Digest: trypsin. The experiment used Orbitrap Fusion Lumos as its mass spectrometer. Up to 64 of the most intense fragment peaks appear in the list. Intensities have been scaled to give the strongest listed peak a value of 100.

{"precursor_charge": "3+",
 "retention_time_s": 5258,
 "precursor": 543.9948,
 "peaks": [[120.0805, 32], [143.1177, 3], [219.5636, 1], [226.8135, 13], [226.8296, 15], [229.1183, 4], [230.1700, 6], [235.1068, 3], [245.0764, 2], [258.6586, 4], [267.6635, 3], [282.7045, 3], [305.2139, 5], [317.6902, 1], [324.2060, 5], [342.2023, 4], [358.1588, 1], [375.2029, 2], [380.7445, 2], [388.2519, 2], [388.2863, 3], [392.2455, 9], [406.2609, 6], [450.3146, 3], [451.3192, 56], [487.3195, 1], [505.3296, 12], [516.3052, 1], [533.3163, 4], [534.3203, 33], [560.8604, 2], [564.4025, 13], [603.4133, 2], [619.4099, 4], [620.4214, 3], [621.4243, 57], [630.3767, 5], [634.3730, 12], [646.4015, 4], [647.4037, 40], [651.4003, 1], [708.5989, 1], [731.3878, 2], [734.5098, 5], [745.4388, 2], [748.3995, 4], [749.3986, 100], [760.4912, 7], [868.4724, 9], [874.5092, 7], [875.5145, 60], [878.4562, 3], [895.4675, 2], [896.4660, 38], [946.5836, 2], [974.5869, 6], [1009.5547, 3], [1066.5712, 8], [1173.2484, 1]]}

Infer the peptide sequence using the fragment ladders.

The uncharged mass of the precursor at m/z 543.9948 (3+) is 1628.963 Da.

y series from the C-terminal end, starting value H2O + H+ (19.018):
y1 451.3192: +432.3014 = K(+304.21)
y2 564.4025: +113.0833 = L/I
y3 621.4243: +57.0218 = G
y4 734.5098: +113.0855 = L/I
Spacing between the final y ion and MH+: 895.46 = an unassigned stretch

b ladder as read from the N-terminus, with a proton (1.007) as the base:
b1 392.2455: +391.2382 = S with the terminal +304.21
b2 505.3296: +113.0841 = L/I
b3 634.3730: +129.0434 = E
b4 749.3986: +115.0256 = D
b5 896.4660: +147.0674 = F
b6 1009.5547: +113.0887 = L/I
b7 1066.5712: +57.0165 = G
Subtracting water and the last b ion from MH+: 545.39 = a mass that would fit K(+304.21) + L/I

Result: [TMTpro]-SLEDFLGLK[TMTpro], 1628.963 Da (calculated). These steps cannot tell L from I.

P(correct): 0.99
Marked peaks: 451.3192 = y1+, 564.4025 = y2+, 282.7045 = y2++, 621.4243 = y3+, 734.5098 = y4+, 392.2455 = b1+, 505.3296 = b2+, 634.3730 = b3+, 749.3986 = b4+, 896.4660 = b5+, 1009.5547 = b6+, 1066.5712 = b7+, 603.4133 = y3-H2O+, 487.3195 = b2-H2O+, 731.3878 = b4-H2O+, 878.4562 = b5-H2O+, 868.4724 = a5+, 245.0764 = int ED, 358.1588 = int LED, 120.0805 = F immonium, 305.2139 = intact tag